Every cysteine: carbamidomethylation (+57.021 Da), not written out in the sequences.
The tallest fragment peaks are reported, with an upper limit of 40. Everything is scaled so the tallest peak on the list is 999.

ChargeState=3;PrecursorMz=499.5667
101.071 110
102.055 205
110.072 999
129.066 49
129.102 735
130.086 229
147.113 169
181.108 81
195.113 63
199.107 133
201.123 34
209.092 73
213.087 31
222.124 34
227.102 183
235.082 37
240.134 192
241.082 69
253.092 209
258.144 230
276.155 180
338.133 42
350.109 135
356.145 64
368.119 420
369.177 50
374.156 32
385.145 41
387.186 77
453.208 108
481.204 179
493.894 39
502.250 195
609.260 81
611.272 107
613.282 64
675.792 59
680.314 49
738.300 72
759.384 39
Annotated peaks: 101.071 = immonium Q | 102.055 = immonium E | 110.072 = immonium H | 129.102 = y1-H2O | 130.086 = y1-NH3 | 147.113 = y1 | 199.107 = internal EP-CO | 209.092 = internal EP-H2O | 227.102 = internal EP | 235.082 = b2-H2O | 253.092 = b2 | 258.144 = y2-H2O | 276.155 = y2 | 338.133 = internal EPE-H2O | 350.109 = b3-H2O | 356.145 = internal EPE | 368.119 = b3 | 387.186 = y3-H2O | 453.208 = a4 | 481.204 = b4 | 493.894 = parent-NH3^3 | 502.250 = y4 | 609.260 = b5 | 611.272 = b10^2 | 613.282 = y5-H2O | 675.792 = b11^2 | 680.314 = y11^2 | 738.300 = b6 | 759.384 = y6
Assignment: HDDIQEKEPEEK, probability 0.99
PTMs: none; Bonds covered: 9 of 11; Measured neutral mass: 1495.678 Da

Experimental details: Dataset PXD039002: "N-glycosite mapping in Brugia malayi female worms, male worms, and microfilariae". This sample is of Brugia malayi origin. The sample: material: whole worms; time: adult male; treatment: PNGase F deglycosylation in 18O water; extract: total tryptic peptides (no enrichment). Digestion enzyme: trypsin. Recorded on Q Exactive.